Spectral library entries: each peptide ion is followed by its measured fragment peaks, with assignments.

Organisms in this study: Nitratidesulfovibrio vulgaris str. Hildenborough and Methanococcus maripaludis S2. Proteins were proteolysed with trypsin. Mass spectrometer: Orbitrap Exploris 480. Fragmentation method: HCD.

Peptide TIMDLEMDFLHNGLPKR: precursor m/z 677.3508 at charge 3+
(101.071,0.07)
(102.055,0.06) (Imm-E)
(104.053,0.07) (Imm-M)
(110.072,0.05) (Imm-H)
(120.081,0.14) (Imm-F)
(129.102,0.34)
(130.087,0.04)
(136.076,0.13)
(143.118,0.04)
(147.114,0.06)
(159.092,0.04)
(169.134,0.05)
(175.120,0.09) (y1)
(187.144,1.00) (a2)
(201.123,0.06) (internal DL-CO)
(215.139,0.29) (b2)
(217.138,0.04)
(221.130,0.06)
(226.119,0.07)
(229.119,0.04) (internal DL)
(244.129,0.06)
(247.075,0.09) (internal MD)
(249.125,0.04)
(358.162,0.05) (internal DLE)
(360.159,0.06) (internal IMD)
(400.268,0.18) (y3)
(411.245,0.06) (y7^2)
(461.209,0.04) (b4)
(489.199,0.07) (internal MDLE)
(541.321,0.08) (y9^2)
(570.373,0.09) (y5)
(598.830,0.04) (y10^2)
(664.353,0.15) (y11^2)
(684.418,0.17) (y6)
(688.832,0.05)
(689.333,0.05)
(719.871,0.06) (y12-H2O^2)
(724.351,0.12)
(728.875,0.15) (y12^2)
(773.886,0.08)
(784.429,0.05)
(785.417,0.26) (y13^2)
(805.363,0.04)
(809.405,0.14)
(815.424,0.04)
(821.476,0.21) (y7)
(825.438,0.04)
(834.416,0.04) (y14-NH3^2)
(842.930,0.34) (y14^2)
(844.920,0.25)
(894.456,0.09)
(899.941,0.08) (y15-NH3^2)
(908.450,0.65) (y15^2)
(918.457,0.05)
(934.564,0.08) (y8)
(964.994,0.05) (y16^2)
(979.513,0.04)
(1000.002,0.05)
(1057.043,0.04)
(1081.630,0.08) (y9)
(1107.608,0.07)
(1196.653,0.10) (y10)
(1327.686,0.06)
(1416.639,0.04)
How sure: very strong

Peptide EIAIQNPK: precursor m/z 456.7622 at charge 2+
(101.071,0.06) (Imm-Q)
(101.107,0.04) (Imm-K)
(102.055,0.06) (a1)
(110.071,0.12)
(120.081,0.05)
(129.066,0.11)
(129.103,0.57) (y1-H2O)
(130.087,0.20) (y1-NH3)
(136.076,0.09)
(143.118,0.08)
(147.113,0.58) (y1)
(157.134,0.22) (internal IA-CO)
(169.099,0.12)
(171.113,0.07)
(175.119,0.09)
(185.129,0.08) (internal IA)
(187.144,0.05)
(197.093,0.69)
(197.128,0.41)
(197.165,0.14)
(214.119,0.05)
(214.191,0.09)
(215.140,0.66) (a2)
(216.137,0.08)
(225.124,0.07) (b2-H2O)
(242.187,0.10)
(243.108,0.06) (internal QN)
(243.135,0.10) (b2)
(244.166,0.28) (y2)
(260.197,0.54)
(268.165,0.05)
(282.181,0.15)
(292.166,0.06)
(296.161,0.05) (b3-H2O)
(310.177,0.20)
(313.188,0.07) (internal AIQ)
(315.204,0.05)
(326.171,0.06)
(329.219,0.07)
(340.192,0.11)
(341.183,0.08) (y3-NH3)
(343.197,0.23)
(357.215,0.05)
(358.209,0.23) (y3)
(359.265,0.09)
(369.250,0.05)
(381.250,0.05)
(399.540,0.04)
(410.314,0.04)
(411.259,0.16)
(420.891,0.05)
(428.321,0.29)
(438.267,0.24)
(439.261,0.21)
(447.725,0.04)
(451.233,0.05)
(468.256,0.13) (y4-H2O)
(469.242,0.22) (y4-NH3)
(486.268,0.65) (y4)
(599.355,0.34) (y5)
(600.351,0.05)
(653.360,0.05) (y6-NH3)
(670.390,1.00) (y6)
(790.414,0.05)
How sure: very strong

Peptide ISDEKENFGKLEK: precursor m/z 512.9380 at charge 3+
(102.056,0.02) (Imm-E)
(110.072,0.03)
(120.081,0.04) (Imm-F)
(129.103,0.27) (y1-H2O)
(130.087,0.05) (y1-NH3)
(143.118,0.03)
(147.113,0.11) (y1)
(170.093,0.03)
(171.113,0.03)
(173.129,0.10) (a2)
(175.120,0.02)
(201.124,0.09) (b2)
(203.067,0.04) (internal SD)
(229.120,0.03)
(240.135,0.07)
(258.146,0.06) (y2-H2O)
(276.156,0.06) (y2)
(313.115,0.03)
(331.125,0.03)
(332.111,0.02) (internal SDE)
(389.241,0.06) (y3)
(427.742,0.02)
(445.256,0.03)
(463.261,0.03)
(475.244,0.05) (y12^3)
(538.288,0.03)
(546.808,0.11) (y9^2)
(569.314,0.02)
(571.235,0.02)
(574.358,0.09) (y5)
(582.399,0.15)
(589.247,0.04)
(602.324,0.10) (y10-H2O^2)
(608.318,0.04)
(611.330,0.19) (y10^2)
(639.306,0.04)
(660.332,0.04) (y11-NH3^2)
(668.844,0.25) (y11^2)
(694.839,0.03)
(695.486,0.02)
(703.357,0.10) (y12-H2O^2)
(703.851,0.12) (y12-NH3^2)
(709.375,0.02)
(712.359,1.00) (y12^2)
(717.351,0.02)
(721.429,0.06) (y6)
(777.314,0.03)
(779.313,0.06)
(796.398,0.08)
(818.426,0.03)
(835.471,0.10) (y7)
(850.362,0.03)
(854.479,0.04)
(911.424,0.06)
(920.340,0.02)
(925.524,0.02)
(946.504,0.04) (y8-H2O)
(947.490,0.03) (y8-NH3)
(964.514,0.16) (y8)
(1035.482,0.03)
(1092.610,0.04) (y9)
(1130.553,0.02) (b10-H2O)
(1148.558,0.03) (b10)
(1277.602,0.03)
How sure: very strong

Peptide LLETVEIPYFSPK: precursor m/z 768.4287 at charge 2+
(102.055,0.07) (Imm-E)
(120.081,0.12) (Imm-F)
(129.102,0.33) (y1-H2O)
(136.076,0.21) (Imm-Y)
(143.118,0.07)
(173.129,0.06) (internal TV-CO)
(185.092,0.08) (internal SP)
(187.144,0.15)
(199.181,0.58) (a2)
(201.124,0.09) (internal TV)
(213.088,0.08)
(215.140,0.11) (internal LE-CO)
(217.137,0.34)
(227.176,0.44) (b2)
(229.119,0.08) (internal VE)
(243.135,0.14) (internal LE)
(244.166,0.12) (y2)
(245.132,0.36)
(312.155,0.08) (internal ETV-H2O)
(326.173,0.07)
(330.166,0.08) (internal ETV)
(331.199,0.14) (y3)
(342.203,0.08) (internal VEI)
(356.219,0.15) (b3)
(358.218,0.10)
(425.241,0.07)
(439.258,0.12) (b4-H2O)
(457.271,0.09) (b4)
(459.212,0.07) (internal ETVE)
(478.270,0.07) (y4)
(487.260,0.14)
(495.223,0.12) (internal PYFS)
(538.331,0.07) (b5-H2O)
(586.334,0.08)
(632.665,0.07)
(657.362,0.09)
(660.344,0.07)
(666.346,0.09)
(666.677,0.07)
(672.346,0.11)
(725.299,0.07)
(738.384,1.00) (y6)
(836.934,0.07)
(851.470,0.27) (y7)
(873.466,0.20)
(876.949,0.08)
(906.973,0.08)
(907.462,0.10)
(915.977,0.08)
(922.995,0.10)
(957.489,0.11)
(962.500,0.08) (y8-H2O)
(980.514,0.56) (y8)
(987.533,0.07)
(999.015,0.06)
(1008.019,0.15)
(1043.532,0.07)
(1045.042,0.24)
(1045.528,0.18)
(1052.553,0.07)
(1079.578,0.27) (y9)
(1180.627,0.31) (y10)
(1291.650,0.07) (y11-H2O)
(1309.668,0.33) (y11)
How sure: very strong

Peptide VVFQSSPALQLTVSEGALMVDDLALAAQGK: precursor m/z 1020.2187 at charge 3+
(104.053,0.14) (Imm-M)
(120.081,0.21) (Imm-F)
(129.103,0.21) (y1-H2O)
(147.113,0.12) (y1)
(171.150,0.21) (a2)
(199.145,0.34) (b2)
(204.135,0.40) (y2)
(242.151,0.16) (internal LQ)
(274.105,0.26) (internal SEG)
(276.136,0.30) (internal FQ)
(314.182,0.14) (y3-H2O)
(315.166,0.17) (y3-NH3)
(317.219,0.14)
(325.190,0.14)
(332.195,0.37) (y3)
(345.144,0.16) (internal SEGA)
(346.214,0.12) (b3)
(403.233,0.73) (y4)
(410.242,0.13) (internal PALQ)
(458.226,0.12)
(465.260,0.10)
(474.272,0.98) (b4)
(505.287,0.10)
(528.279,0.11)
(529.292,0.20)
(561.307,0.20) (b5)
(585.832,0.12)
(587.358,0.51) (y6)
(606.364,0.13)
(612.319,0.10)
(627.352,0.52)
(630.328,0.30) (b6-H2O)
(636.356,0.22)
(648.340,0.28) (b6)
(658.394,0.48) (y7)
(670.341,0.10)
(676.885,0.61)
(690.364,0.23)
(705.433,0.13)
(729.409,0.11)
(771.482,0.17) (y8)
(816.431,0.21) (b8)
(822.440,0.20)
(857.962,0.15)
(860.466,0.10)
(861.465,0.10)
(886.505,0.25) (y9)
(929.515,0.32) (b9)
(996.550,0.13)
(1001.531,0.84) (y10)
(1057.575,0.38) (b10)
(1100.600,1.00) (y11)
(1154.620,0.11)
(1170.652,0.30) (b11)
(1231.640,0.98) (y12)
(1253.714,0.15)
(1254.695,0.12)
(1344.724,0.39) (y13)
(1352.739,0.12)
(1353.773,0.10)
(1370.770,0.12) (b13)
(1415.767,0.12) (y14)
(1472.788,0.28) (y15)
(1688.856,0.15) (y17)
How sure: very strong

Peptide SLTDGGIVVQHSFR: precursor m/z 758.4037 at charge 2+
(101.071,0.09) (Imm-Q)
(110.072,0.03) (Imm-H)
(129.103,0.16)
(173.129,0.56) (a2)
(175.120,0.09) (y1)
(201.124,0.34) (b2)
(217.083,0.04) (internal TD)
(228.135,0.04) (internal VQ)
(276.173,0.10)
(284.162,0.03) (b3-H2O)
(294.183,0.10)
(299.137,0.08)
(302.173,0.08) (b3)
(317.147,0.12)
(322.189,0.06) (y2)
(327.205,0.03) (internal VVQ)
(331.126,0.07) (internal TDGG)
(343.165,0.04) (internal DGGI)
(399.188,0.04) (b4-H2O)
(409.222,0.18) (y3)
(416.216,0.07)
(417.199,0.04) (b4)
(426.200,0.04)
(436.742,0.07) (y7^2)
(437.227,0.03)
(441.253,0.05)
(442.253,0.09)
(444.211,0.09)
(456.208,0.04) (b5-H2O)
(464.214,0.06)
(465.219,0.10)
(493.286,0.04) (y8^2)
(495.223,0.06)
(513.232,0.19) (b6-H2O)
(521.795,0.06) (y9^2)
(525.269,0.04)
(531.241,0.14) (b6)
(543.278,0.05)
(546.280,0.30) (y4)
(550.307,0.25) (y10^2)
(570.315,0.03)
(598.324,0.05)
(607.821,0.13) (y11^2)
(616.334,0.11) (a7)
(626.316,0.11) (b7-H2O)
(644.327,0.10) (b7)
(649.340,0.08) (y12-H2O^2)
(657.319,0.04) (y5-NH3)
(658.345,0.45) (y12^2)
(674.340,0.46) (y5)
(714.886,0.04) (y13^2)
(725.387,0.06) (b8-H2O)
(740.364,0.21)
(741.348,0.05)
(743.395,0.06) (b8)
(749.397,0.15) (precursor-H2O^2)
(773.409,0.68) (y6)
(855.453,0.04) (y7-NH3)
(872.478,1.00) (y7)
(985.564,0.21) (y8)
(1042.585,0.23) (y9)
(1099.605,0.45) (y10)
(1214.634,0.41) (y11)
(1315.682,0.37) (y12)
How sure: very strong